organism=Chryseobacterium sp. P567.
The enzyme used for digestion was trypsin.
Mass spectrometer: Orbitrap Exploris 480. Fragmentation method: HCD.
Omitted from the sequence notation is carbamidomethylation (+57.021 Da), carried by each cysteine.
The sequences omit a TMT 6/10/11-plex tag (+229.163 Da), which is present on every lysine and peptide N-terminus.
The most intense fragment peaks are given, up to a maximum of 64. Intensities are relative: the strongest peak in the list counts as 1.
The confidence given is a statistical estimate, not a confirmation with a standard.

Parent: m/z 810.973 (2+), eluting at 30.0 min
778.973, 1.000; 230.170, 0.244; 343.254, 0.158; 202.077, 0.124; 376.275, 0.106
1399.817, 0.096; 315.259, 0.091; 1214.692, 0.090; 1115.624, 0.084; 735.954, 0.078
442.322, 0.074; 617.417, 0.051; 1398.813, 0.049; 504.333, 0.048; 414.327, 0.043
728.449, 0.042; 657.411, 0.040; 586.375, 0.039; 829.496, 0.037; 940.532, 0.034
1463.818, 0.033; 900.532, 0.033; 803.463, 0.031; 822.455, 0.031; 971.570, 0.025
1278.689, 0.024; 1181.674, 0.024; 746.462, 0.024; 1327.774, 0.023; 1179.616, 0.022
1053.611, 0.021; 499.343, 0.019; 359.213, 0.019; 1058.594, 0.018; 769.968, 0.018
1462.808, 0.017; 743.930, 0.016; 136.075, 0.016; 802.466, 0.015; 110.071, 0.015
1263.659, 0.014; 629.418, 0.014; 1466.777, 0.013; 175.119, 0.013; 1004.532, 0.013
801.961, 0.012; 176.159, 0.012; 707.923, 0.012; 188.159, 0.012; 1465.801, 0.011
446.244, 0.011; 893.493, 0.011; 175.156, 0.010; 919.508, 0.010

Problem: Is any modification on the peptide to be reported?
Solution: Yes, the peptide bears oxidation on M7.

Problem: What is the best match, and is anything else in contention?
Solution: IVGSAAM(ox)ELQK
Reliability: firm

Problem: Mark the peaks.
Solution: 230.170 [tag ion]; 315.259 [a1]; 343.254 [b1]; 376.275 [y1]; 414.327 [a2]; 442.322 [b2]; 499.343 [b3]; 504.333 [y2]; 586.375 [b4]; 617.417 [y3]; 629.418 [a5]; 657.411 [b5]; 728.449 [b6]; 746.462 [y4]; 778.973 [precursor-CH4SO(2+)]; 801.961 [precursor-H2O(2+)]; 802.466 [precursor-NH3(2+)]; 829.496 [y5-CH4SO]; 893.493 [y5]; 900.532 [y6-CH4SO]; 940.532 [b8-CH4SO]; 971.570 [y7-CH4SO]; 1004.532 [b8]; 1053.611 [b9-CH4SO]; 1115.624 [y9-CH4SO]; 1179.616 [y9]; 1181.674 [b10-CH4SO]; 1214.692 [y10-CH4SO]; 1278.689 [y10]

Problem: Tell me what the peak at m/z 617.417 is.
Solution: Ion y3 is the peak at m/z 617.417: the last 3 residues (LQK), charge 1+.

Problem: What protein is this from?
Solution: Beta-ketoadipyl-CoA thiolase (pcaF, A0AAJ1R5U0, Chryseobacterium gambrini), residues 366 to 376; it is shared, with other genes numbering 1.